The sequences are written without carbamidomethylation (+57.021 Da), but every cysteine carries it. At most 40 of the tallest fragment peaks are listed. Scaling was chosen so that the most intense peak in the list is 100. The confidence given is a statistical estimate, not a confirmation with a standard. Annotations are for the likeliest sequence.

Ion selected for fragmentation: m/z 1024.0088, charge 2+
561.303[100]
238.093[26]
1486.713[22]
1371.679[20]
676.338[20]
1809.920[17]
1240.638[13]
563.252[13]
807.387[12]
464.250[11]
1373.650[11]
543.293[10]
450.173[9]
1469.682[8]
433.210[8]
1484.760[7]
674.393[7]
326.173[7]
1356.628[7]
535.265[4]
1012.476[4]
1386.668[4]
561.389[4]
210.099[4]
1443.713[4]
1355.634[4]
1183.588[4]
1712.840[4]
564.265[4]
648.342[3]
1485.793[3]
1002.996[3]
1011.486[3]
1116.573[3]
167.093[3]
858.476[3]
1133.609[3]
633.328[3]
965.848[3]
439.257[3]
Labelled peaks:
y4	464.250
y5 +P	561.303
y6 +L	674.393
y11	1240.638
y12 +M	1371.679
y13 +I	1484.760
y16 +PDL	1809.920
b2 +(carb)-GH	238.093
b4 +PD	450.173
b5 +L	563.252
b6 +I	676.338
b7 +M	807.387
b9 +GF	1011.486
b12 +NTF	1373.650
b13 +L	1486.713
b12-H2O	1355.634
b13-NH3	1469.682
a2	210.099
a5	535.265
a6	648.342
internal-PDL	326.173
internal-PDLI	439.257
Call: (carb)-GHPDLIMGFNTFLPPGYK
ID confidence: 0.99
Molecular formula: C96H139N23O25S; Monoisotopic mass: 2046.0033 Da; Mass error: -0.1 ppm; Explained intensity: 81%; Bond coverage: 9 of 17; Source protein: Paired amphipathic helix protein Sin3a (SIN3A, Q96ST3); Organism: Homo sapiens; Precursor neutral mass: 2046.003 Da

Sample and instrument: organism=Homo sapiens. Recorded for this sample: strain: U2OS; treatment: hydroxyurea; time: 24 h; extract: His10-SUMO-2 conjugate purification (denaturing). Proteins were proteolysed with trypsin. The experiment used HCD for fragmentation.